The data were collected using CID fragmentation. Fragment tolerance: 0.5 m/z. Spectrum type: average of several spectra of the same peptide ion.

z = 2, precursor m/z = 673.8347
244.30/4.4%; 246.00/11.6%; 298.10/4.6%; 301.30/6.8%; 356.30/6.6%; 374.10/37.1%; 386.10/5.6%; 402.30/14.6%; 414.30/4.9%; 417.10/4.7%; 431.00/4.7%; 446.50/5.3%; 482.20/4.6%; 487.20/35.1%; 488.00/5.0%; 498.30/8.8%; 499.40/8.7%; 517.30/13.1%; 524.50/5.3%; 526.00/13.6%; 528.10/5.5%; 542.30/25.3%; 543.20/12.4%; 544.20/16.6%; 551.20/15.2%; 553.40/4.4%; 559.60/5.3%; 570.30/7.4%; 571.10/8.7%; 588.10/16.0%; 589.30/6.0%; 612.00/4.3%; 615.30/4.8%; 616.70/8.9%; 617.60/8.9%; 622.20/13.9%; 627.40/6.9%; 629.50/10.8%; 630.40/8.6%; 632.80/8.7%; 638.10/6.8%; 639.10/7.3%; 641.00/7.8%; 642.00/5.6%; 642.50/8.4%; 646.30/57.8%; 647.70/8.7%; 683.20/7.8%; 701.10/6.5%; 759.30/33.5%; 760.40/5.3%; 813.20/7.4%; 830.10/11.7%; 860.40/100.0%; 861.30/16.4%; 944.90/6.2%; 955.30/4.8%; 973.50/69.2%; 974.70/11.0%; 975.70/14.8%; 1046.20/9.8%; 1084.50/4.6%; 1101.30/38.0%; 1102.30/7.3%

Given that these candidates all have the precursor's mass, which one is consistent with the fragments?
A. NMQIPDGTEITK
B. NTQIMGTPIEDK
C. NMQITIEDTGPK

Answer: C (NMQITIEDTGPK). b and y ions that find a matching peak: 9 for A, 3 for B and 19 for C.

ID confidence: 99%
Explained peaks: 246.00: b2, 374.10: b3, 402.30: y4, 487.20: b4, 517.30: y5, 542.30: y10-H2O²⁺, 551.20: y10²⁺, 570.30: b5-H2O, 571.10: b5-NH3, 588.10: b5, 616.70: y11²⁺, 646.30: y6, 759.30: y7, 760.40: y7 isotope, 860.40: y8, 861.30: y8 isotope, 973.50: y9, 1084.50: y10-NH3